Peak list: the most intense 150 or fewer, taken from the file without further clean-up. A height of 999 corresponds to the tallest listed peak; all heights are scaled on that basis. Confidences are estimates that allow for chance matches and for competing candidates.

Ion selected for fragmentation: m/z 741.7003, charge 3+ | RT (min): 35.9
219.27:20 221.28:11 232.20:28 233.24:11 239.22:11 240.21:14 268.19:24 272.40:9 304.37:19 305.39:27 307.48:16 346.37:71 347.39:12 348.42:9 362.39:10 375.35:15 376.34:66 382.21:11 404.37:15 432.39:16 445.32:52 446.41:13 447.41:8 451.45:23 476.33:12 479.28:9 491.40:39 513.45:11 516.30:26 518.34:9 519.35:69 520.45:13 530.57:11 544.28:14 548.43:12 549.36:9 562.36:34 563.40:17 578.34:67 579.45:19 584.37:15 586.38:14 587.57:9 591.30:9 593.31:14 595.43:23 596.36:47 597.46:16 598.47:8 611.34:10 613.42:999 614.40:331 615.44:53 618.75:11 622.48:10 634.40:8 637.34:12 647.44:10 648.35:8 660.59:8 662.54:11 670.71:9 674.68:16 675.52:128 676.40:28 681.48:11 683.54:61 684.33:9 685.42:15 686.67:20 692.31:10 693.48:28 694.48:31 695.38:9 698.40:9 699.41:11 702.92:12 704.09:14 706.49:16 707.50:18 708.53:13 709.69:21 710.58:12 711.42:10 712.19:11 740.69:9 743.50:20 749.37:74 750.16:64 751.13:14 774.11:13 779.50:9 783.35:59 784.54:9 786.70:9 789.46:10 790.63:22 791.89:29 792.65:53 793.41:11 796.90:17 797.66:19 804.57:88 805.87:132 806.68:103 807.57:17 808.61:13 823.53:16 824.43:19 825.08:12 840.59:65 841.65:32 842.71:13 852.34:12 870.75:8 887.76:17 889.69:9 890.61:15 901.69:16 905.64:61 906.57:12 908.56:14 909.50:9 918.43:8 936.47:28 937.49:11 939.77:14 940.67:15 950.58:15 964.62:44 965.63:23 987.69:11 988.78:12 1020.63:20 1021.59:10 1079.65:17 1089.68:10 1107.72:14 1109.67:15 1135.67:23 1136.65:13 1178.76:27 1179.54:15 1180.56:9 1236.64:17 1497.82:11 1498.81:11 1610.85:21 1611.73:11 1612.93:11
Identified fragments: 232.20 [y2], 346.37 [y3], 445.32 [y4], 516.30 [y5], 613.42 [y6], 840.59 [y9], 491.40 [b2], 562.36 [b3], 675.52 [b4], 804.57 [b5], 905.64 [b6], 1135.67 [b8], 749.37 [b12 2+], 1610.85 [b13], 805.87 [b13 2+], 595.43 [y6-H2O], 596.36 [y6-NH3], 683.54 [b10-H2O 2+], 446.41 [y4 isotope], 597.46 [y6-NH3 isotope], 614.40 [y6 isotope], 676.40 [b4 isotope], 841.65 [y9 isotope], 906.57 [b6 isotope], 1136.65 [b8 isotope], 1611.73 [b13 isotope]
Candidate sequences:
1. (+304.21)-GEAIETDDTM(+15.99)GGIPAVNGR [almost certain]
Theoretical neutral mass: 2222.0792 Da
Mass error: -0.0 ppm
Matched intensity: 53%
Bond coverage: 13 of 18
From protein: Phosphatidylinositol 4-phosphate 5-kinase type-1 gamma (Pip5k1c, Q5I6B8)
Precursor neutral mass: 2222.079 Da
Residues whose order the peaks leave open: G1-E2, T9-M10, G18-R19

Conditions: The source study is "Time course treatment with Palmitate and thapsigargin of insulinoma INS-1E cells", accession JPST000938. The sample analysed here came from Rattus rattus. Sample conditions: material: INS-1E insulinoma cells; strain: INS-1E. The protease here was trypsin. Acquired on LTQ Orbitrap Velos with CID. Expect fragment mass errors of up to 0.5 m/z.